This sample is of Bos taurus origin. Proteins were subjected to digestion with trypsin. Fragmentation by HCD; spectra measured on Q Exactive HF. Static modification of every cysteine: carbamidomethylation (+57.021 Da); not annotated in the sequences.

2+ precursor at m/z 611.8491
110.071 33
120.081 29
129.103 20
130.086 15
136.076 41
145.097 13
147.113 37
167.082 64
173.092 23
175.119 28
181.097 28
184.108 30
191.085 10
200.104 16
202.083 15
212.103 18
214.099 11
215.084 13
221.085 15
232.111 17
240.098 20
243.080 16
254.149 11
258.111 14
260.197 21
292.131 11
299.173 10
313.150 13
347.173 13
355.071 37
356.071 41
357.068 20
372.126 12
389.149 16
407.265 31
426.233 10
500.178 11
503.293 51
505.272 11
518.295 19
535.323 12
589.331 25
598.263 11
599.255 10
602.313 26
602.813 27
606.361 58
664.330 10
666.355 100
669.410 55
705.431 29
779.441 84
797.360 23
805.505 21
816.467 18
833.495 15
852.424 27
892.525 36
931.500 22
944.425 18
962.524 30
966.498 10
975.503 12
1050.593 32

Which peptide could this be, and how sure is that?
#1 ATGTLLYGLASR [highly likely, 90%]

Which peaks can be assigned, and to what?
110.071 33 none
120.081 29 none
129.103 20 none
130.086 15 none
136.076 41 imm. Y
145.097 13 a2
147.113 37 none
167.082 64 none
173.092 23 b2
175.119 28 y1
181.097 28 none
184.108 30 none
191.085 10 none
200.104 16 none
202.083 15 none
212.103 18 b3-H2O
214.099 11 none
215.084 13 none
221.085 15 none
232.111 17 none
240.098 20 none
243.080 16 none
254.149 11 none
258.111 14 none
260.197 21 none
292.131 11 none
299.173 10 none
313.150 13 b4-H2O
347.173 13 none
355.071 37 none
356.071 41 none
357.068 20 none
372.126 12 none
389.149 16 none
407.265 31 none
426.233 10 b5-H2O
500.178 11 none
503.293 51 y5
505.272 11 none
518.295 19 none
535.323 12 none
589.331 25 none
598.263 11 none
599.255 10 none
602.313 26 none
602.813 27 none
606.361 58 none
664.330 10 none
666.355 100 y6
669.410 55 none
705.431 29 none
779.441 84 y7
797.360 23 none
805.505 21 none
816.467 18 none
833.495 15 none
852.424 27 none
892.525 36 y8
931.500 22 none
944.425 18 none
962.524 30 none
966.498 10 none
975.503 12 none
1050.593 32 y10
Further peaks fit a co-eluting peptide: QMEQVAQFLK (2+, m/z 611.32): 147.113 y1; 260.197 y2; 389.149 b3; 407.265 y3; 535.323 y4; 606.361 y5; 705.431 y6; 962.524 y8